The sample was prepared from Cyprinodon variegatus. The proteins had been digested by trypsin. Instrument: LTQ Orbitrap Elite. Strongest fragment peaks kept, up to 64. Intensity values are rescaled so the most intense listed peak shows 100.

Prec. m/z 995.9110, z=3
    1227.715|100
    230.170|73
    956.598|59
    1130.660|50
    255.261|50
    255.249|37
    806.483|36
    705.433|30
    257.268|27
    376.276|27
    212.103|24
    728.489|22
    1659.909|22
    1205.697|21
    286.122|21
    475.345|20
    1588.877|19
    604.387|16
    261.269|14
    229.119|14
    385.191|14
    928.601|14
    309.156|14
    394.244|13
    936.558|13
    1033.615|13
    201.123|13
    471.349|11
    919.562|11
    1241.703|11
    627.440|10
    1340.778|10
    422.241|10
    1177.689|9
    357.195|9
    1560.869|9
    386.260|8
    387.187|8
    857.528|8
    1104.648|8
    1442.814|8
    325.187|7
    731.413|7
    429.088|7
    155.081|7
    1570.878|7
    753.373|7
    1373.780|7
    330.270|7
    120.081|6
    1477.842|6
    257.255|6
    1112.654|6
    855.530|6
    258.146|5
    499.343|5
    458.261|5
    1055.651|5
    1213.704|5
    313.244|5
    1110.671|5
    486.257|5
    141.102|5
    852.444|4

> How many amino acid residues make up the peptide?
Peptide length = 24 residues.

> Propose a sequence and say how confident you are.
VETGVLK[TMT6plex]PGMVVTFAPPNLTTEVK[TMT6plex]
Conf.: almost certain, 99%

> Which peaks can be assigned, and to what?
{"y1": 376.28, "y2": 475.35, "y3": 604.39, "y4": 705.43, "y5": 806.48, "y6": 919.56, "y7": 1033.62, "y8": 1130.66, "y9": 1227.72, "b2": 229.12, "b4": 387.19, "b5": 486.26, "b7": 956.60, "b9": 1110.67, "b10": 1241.70, "b11": 1340.78, "y8-H2O": 1112.65, "a2": 201.12, "a5": 458.26, "a7": 928.60, "int PG": 155.08, "int PN": 212.10, "int TGV": 258.15, "int PGM": 286.12, "int PPN": 309.16, "int PNL": 325.19, "int PGMV": 385.19, "int PPNL": 422.24, "int LK[TMT6plex]": 471.35, "int GVLK[TMT6plex]": 627.44, "immonium F": 120.08, "whole tag": 230.17}

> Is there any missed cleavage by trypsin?
None were missed.

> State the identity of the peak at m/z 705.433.
The peak at m/z 705.433 comes from y4, that is, the last 4 residues (TEVK), charge 1+.